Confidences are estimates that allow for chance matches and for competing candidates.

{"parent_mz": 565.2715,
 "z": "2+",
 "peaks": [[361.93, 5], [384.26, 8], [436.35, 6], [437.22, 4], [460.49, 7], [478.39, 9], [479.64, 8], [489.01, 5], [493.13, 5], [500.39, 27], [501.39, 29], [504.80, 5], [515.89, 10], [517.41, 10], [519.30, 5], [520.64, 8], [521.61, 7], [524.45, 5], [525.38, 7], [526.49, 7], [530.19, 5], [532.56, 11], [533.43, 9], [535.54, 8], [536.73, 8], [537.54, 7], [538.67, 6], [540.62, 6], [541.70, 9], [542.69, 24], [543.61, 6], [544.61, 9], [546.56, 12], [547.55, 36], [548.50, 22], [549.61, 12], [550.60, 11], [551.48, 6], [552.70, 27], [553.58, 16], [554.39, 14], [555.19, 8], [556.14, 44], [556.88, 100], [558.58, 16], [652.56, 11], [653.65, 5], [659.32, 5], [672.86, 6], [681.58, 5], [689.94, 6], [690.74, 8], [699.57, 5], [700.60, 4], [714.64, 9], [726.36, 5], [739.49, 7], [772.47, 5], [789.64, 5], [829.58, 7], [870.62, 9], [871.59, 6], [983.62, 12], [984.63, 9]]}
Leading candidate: GNEDHVSMIK - 99%
Modifications: none
Formula: C46H76N14O17S
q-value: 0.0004
Protein's organism: Selaginella moellendorffii
Fragment matches:
  460.49 y4-H2O
  478.39 y4
  535.54 b5-H2O
  556.14 precursor-H2O^2
  652.56 b6
  653.65 b6 M+1
  714.64 y6
  739.49 b7
  829.58 y7
  870.62 b8
  871.59 b8 M+1
  983.62 b9
  984.63 b9 M+1

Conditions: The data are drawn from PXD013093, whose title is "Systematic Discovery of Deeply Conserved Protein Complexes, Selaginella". The biological material was derived from Selaginella moellendorffii. Experimental condition: run type: fraction series; material: green tissue; extract: native protein extract, size exclusion chromatography; fraction: SEC fraction 26. The proteins had been digested by trypsin. Instrument: Orbitrap Fusion Lumos. The fragment scans are low resolution (about ±0.5 m/z).